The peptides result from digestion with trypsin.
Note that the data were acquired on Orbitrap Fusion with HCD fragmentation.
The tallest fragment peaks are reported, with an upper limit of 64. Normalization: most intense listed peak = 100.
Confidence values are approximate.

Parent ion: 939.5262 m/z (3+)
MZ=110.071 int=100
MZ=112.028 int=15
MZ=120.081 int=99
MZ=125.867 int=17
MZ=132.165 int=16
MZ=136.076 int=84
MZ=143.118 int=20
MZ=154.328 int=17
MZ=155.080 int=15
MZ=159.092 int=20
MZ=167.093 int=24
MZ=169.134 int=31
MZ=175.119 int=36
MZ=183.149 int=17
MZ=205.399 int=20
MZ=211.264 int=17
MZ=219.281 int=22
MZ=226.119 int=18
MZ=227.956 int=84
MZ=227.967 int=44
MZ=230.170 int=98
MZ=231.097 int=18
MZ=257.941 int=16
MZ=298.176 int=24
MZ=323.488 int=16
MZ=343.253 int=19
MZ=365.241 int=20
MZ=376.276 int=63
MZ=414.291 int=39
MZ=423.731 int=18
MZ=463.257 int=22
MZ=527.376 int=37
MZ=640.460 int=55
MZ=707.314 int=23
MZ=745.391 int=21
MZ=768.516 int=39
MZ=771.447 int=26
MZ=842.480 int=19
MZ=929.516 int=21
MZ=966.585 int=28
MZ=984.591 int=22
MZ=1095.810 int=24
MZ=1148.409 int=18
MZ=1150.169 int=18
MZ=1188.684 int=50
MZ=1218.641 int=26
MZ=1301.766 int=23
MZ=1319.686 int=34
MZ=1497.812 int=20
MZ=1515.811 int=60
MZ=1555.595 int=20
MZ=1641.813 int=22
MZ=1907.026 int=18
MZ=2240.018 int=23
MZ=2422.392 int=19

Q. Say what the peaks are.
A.
175.119	y1 +R
771.447	y7
842.480	y8 +A
929.516	y9 +S
1218.641	y12 +STT
1319.686	y13 +T
1515.811	y15 +PV
343.253	b1 +(+229.16)-L
414.291	b2 +A
527.376	b3 +I
640.460	b4 +L
768.516	b5 +Q
984.591	b7 +ES
1188.684	b9 +FG
1301.766	b10 +L
1497.812	y15-H2O
966.585	b7-H2O
298.176	internal-PVT
120.081	imm F
230.170	whole tag

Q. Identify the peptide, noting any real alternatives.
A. (+229.16)-LAILQESFGLPVTSTTSAAAQNVLR
ID confidence: near certain, 99%

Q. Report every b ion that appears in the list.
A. b1, b2, b3, b4, b5, b7, b9 and b10.